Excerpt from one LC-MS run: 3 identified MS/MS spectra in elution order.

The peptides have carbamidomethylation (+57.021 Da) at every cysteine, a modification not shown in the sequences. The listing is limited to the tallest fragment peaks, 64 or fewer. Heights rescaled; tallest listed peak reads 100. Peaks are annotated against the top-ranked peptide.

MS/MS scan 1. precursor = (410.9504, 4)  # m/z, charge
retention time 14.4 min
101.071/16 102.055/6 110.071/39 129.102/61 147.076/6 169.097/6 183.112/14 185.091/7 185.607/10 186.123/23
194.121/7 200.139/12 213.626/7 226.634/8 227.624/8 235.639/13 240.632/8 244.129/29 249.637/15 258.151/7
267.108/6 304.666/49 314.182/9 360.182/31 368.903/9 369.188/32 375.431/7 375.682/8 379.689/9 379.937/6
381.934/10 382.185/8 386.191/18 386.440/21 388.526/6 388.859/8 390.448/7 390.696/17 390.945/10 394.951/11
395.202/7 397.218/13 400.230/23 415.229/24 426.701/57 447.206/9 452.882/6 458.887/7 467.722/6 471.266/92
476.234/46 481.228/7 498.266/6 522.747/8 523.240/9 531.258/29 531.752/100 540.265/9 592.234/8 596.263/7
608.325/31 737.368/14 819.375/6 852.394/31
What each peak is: y1 at 147.076, y2 at 244.129, y3 at 400.230, y4 at 471.266, y5 at 608.325, y5²⁺ at 304.666, y6 at 737.368, y6²⁺ at 369.188, y7 at 852.394, y7²⁺ at 426.701, y8²⁺ at 476.234, y9²⁺ at 540.265, b2 at 186.123, b3 at 314.182, b4 at 415.229, b7²⁺ at 395.202, y4-NH3²⁺ at 227.624, y6-H2O²⁺ at 360.182, y8-NH3²⁺ at 467.722, y9-H2O²⁺ at 531.258, y9-NH3²⁺ at 531.752, b2-NH3 at 169.097, b4-H2O at 397.218, b5-CH4SO at 498.266, b7-H2O²⁺ at 386.191, precursor-CH4SO⁴⁺ at 394.951, int. EH at 267.108, immonium Q at 101.071, immonium E at 102.055, immonium H at 110.071
Best candidate: GKQTM[Oxidation]QVDEHARPQ (0.99)
Modifications: oxidation on M5 | Chemical formula: C66H109N23O24S | Error: -0.7 ppm

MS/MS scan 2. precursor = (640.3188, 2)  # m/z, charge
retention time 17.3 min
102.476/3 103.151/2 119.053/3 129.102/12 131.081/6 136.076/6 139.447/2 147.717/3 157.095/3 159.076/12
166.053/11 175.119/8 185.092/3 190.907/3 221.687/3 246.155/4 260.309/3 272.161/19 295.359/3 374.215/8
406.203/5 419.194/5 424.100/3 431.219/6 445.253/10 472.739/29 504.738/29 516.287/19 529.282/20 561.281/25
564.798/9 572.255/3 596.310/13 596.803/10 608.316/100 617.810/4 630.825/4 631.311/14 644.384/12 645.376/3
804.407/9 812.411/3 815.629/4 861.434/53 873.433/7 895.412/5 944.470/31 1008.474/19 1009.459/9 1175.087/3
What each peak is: y1 at 175.119, y2 at 246.155, y4 at 374.215, y5 at 445.253, y6 at 516.287, y7 at 644.384, y8 at 804.407, y9 at 861.434, y9²⁺ at 431.219, y10 at 1008.474, y10²⁺ at 504.738, y11²⁺ at 561.281, y12²⁺ at 596.803, b2 at 159.076, b3 at 272.161, b4 at 419.194, y10-CH4SO at 944.470, y10-CH4SO²⁺ at 472.739, y11-CH4SO²⁺ at 529.282, y12-CH4SO²⁺ at 564.798, a2 at 131.081, precursor-CH4SO²⁺ at 608.316, precursor-H2O²⁺ at 631.311
Best candidate: SAIM[Oxidation]GCKAAGAAR (0.99)
Modifications: oxidation on M4 | Chemical formula: C50H90N18O17S2 | Error: +4.5 ppm

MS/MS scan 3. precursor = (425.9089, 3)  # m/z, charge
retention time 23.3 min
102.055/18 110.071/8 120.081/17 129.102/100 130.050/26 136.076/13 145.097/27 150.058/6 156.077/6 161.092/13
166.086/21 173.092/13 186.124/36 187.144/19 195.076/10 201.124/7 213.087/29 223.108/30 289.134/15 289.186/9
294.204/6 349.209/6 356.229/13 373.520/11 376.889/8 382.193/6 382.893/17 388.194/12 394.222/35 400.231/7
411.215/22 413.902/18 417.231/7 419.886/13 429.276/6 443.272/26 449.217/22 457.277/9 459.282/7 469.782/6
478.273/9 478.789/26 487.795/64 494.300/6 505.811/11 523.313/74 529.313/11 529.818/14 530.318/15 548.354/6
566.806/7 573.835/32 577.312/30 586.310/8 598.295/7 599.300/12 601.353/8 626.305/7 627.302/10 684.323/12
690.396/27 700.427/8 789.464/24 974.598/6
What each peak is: y2 at 161.092, y3 at 289.186, y3²⁺ at 145.097, y4 at 449.217, y5 at 577.312, y6 at 690.396, y7 at 789.464, y8²⁺ at 459.282, y9²⁺ at 487.795, y10²⁺ at 523.313, y10³⁺ at 349.209, y11²⁺ at 573.835, y11³⁺ at 382.893, b1 at 130.050, b2-H2O at 213.087, a1 at 102.055, int. AGKV at 356.229, int. KCK at 417.231
Best candidate: [Acetyl]-STAGKVIKCKAA (0.99)
Modifications: acetylation on the N-terminus | Chemical formula: C54H98N16O17S | Error: +2.5 ppm

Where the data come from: Source species: Homo sapiens. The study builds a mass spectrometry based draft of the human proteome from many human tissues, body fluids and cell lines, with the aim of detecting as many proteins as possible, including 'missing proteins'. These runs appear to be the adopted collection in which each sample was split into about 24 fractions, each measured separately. The spectra were recorded with HCD fragmentation.